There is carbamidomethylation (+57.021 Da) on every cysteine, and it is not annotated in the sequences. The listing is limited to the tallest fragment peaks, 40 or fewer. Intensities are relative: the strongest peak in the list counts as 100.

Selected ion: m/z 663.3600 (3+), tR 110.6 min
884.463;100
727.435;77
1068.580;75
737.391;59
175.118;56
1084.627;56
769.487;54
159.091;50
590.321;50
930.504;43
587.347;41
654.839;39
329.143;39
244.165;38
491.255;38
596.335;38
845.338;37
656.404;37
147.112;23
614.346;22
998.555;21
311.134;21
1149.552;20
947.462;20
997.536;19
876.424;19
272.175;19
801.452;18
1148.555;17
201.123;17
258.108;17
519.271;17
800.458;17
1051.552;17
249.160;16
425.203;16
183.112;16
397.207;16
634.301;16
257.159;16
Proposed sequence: KGDVLTLLNSANKDWWK
Probability: 0.99
Modifications: none
Molecular formula: C91H142N24O26
Mass error: +2.7 ppm
Matched intensity: 28%
Bond coverage: 10 of 16
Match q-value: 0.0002
Taxon: Mytilus edulis
Order not fixed by the main ion series: G2-L5, N9-S10, N12-K13
What each peak is:
  147.11 y1+
  159.09 Imm-W
  257.16 b5++
  519.27 y3+
  596.34 b6-H2O+
  614.35 b6+
  634.30 y4+
  727.44 b7+
  876.42 y6+
  930.50 y16++
  947.46 y7+
  1148.56 y9+
  1149.55 y9+ isotope

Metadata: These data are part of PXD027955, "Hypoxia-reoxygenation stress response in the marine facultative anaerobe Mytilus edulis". This sample is of Mytilus edulis origin. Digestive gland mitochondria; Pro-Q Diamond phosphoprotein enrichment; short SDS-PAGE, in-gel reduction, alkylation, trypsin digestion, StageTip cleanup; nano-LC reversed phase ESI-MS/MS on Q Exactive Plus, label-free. Sample conditions: material: digestive gland mitochondria; extract: phosphoprotein enrichment; treatment: normoxic control. The digesting enzyme was trypsin.